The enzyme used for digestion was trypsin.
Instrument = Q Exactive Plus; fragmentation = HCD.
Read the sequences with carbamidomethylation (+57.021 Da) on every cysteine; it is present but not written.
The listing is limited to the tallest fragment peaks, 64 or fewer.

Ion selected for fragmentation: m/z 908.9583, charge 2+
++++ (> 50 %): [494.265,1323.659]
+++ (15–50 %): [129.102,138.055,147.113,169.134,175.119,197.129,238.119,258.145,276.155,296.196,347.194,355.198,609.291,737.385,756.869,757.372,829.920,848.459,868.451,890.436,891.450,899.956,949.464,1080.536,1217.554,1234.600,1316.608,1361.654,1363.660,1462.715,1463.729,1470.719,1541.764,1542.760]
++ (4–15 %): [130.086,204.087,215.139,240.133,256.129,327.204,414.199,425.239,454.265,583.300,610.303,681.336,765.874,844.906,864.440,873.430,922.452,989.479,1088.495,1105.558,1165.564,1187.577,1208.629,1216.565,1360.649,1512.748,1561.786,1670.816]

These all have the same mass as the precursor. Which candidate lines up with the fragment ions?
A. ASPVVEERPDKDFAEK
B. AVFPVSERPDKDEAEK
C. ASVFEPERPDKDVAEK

Selected: A, ASPVVEERPDKDFAEK. b and y ion matches: 25 for A, 8 for B and 9 for C.

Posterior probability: 99%
Ions assigned:
- y1-18, 129.102
- y1-17, 130.086
- y1, 147.113
- internal-PV-28, 169.134
- internal-PV, 197.129
- b3-18, 238.119
- b3, 256.129
- y2-18, 258.145
- y2, 276.155
- internal-PVV, 296.196
- a4, 327.204
- y3, 347.194
- b4, 355.198
- internal-PVVE, 425.239
- b5, 454.265
- y4, 494.265
- b6, 583.300
- y5, 609.291
- y6, 737.385
- y14(2+), 829.920
- y15-18(2+), 864.440
- b8, 868.451
- y15(2+), 873.430
- prec-18(2+), 899.956
- y8, 949.464
- b10, 1080.536
- y9, 1105.558
- b11, 1208.629
- y10, 1234.600
- b12, 1323.659
- y11, 1363.660
- y12, 1462.715
- y12 iso1, 1463.729
- b13, 1470.719
- b14, 1541.764
- b14 iso1, 1542.760
- y13, 1561.786
- b15, 1670.816